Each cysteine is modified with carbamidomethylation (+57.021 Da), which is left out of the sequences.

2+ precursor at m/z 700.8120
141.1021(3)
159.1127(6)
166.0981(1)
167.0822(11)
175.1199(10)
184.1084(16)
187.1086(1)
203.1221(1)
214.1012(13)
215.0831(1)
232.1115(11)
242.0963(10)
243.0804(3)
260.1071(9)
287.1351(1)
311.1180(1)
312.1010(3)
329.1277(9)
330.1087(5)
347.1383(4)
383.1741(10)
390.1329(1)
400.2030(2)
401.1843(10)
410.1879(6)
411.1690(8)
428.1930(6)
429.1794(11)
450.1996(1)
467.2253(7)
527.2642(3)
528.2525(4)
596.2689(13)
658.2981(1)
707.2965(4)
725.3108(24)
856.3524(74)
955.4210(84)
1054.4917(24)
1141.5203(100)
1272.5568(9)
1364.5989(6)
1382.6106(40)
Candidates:
1. QMSVVMEEYER (confident, 99%)
Precursor mass error: -1.2 ppm
Explained intensity: 76%
Bond coverage: 9 of 10
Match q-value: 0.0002
Measured neutral mass: 1399.609 Da
Peak assignments: 159.1127: int SV-CO | 175.1199: y1 | 187.1086: int SV | 232.1115: a2 | 242.0963: b2-H2O | 243.0804: b2-NH3 | 260.1071: b2 | 287.1351: y2-NH3 | 329.1277: b3-H2O | 330.1087: b3-NH3 | 347.1383: b3 | 390.1329: int MEE | 428.1930: b4-H2O | 429.1794: b4-NH3 | 450.1996: y3-NH3 | 467.2253: y3 | 527.2642: b5-H2O | 528.2525: b5-NH3 | 596.2689: y4 | 707.2965: y5-H2O | 725.3108: y5 | 856.3524: y6 | 955.4210: y7 | 1054.4917: y8 | 1141.5203: y9 | 1272.5568: y10

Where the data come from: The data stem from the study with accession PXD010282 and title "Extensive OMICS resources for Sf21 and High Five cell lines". The study's record names Spodoptera frugiperda and Trichoplusia ni. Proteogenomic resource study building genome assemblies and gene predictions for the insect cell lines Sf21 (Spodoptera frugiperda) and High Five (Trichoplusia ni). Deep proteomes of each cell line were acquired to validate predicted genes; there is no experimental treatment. The sample: strain: High Five; material: cells; extract: tryptic peptides, high pH reversed-phase prefractionated; method: MaxQuant Andromeda peak list, HCD FTMS. The proteins underwent trypsin digestion. These are deconvoluted peaks, so an ion of higher charge, the precursor included, can appear at its 1+ m/z.